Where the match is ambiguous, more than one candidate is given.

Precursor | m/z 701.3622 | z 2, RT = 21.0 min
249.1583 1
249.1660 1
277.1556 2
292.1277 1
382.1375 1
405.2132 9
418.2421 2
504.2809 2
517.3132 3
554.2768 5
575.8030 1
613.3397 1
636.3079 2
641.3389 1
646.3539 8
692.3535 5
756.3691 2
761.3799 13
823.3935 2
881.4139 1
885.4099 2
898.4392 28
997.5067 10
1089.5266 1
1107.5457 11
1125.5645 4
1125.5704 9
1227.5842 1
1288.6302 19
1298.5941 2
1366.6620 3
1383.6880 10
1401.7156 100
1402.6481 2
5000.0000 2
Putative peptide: IYQVHDEVKDR
Reliability: very high, 99%
Modified residues: none; Formula: C61H96N18O20; Intensity explained: 87%; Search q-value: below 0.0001; Precursor neutral mass: 1400.710 Da; Order taken from the database: K9-R11
Assigned peaks: 418.2421 -> y3 +KDR | 517.3132 -> y4 +V | 646.3539 -> y5 +E | 761.3799 -> y6 +D | 898.4392 -> y7 +H | 997.5067 -> y8 +V | 1125.5645 -> y9 +Q | 1288.6302 -> y10 +Y | 277.1556 -> b2 +IY | 405.2132 -> b3 +Q | 504.2809 -> b4 +V | 641.3389 -> b5 +H | 756.3691 -> b6 +D | 885.4099 -> b7 +E | 881.4139 -> y7-NH3 | 1107.5457 -> y9-H2O | 554.2768 -> y9-H2O++ | 636.3079 -> y10-NH3++ | 249.1583 -> a2 | 692.3535 -> precursor-H2O++ | 1401.7156 -> precursor | 292.1277 -> int(YQ) | 382.1375 -> int(HDE)

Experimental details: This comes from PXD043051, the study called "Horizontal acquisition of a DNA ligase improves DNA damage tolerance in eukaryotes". The biological material was derived from Adineta vaga. Sample conditions: material: whole animal soluble protein extract. Enzyme: trypsin. Instrument used: timsTOF Pro.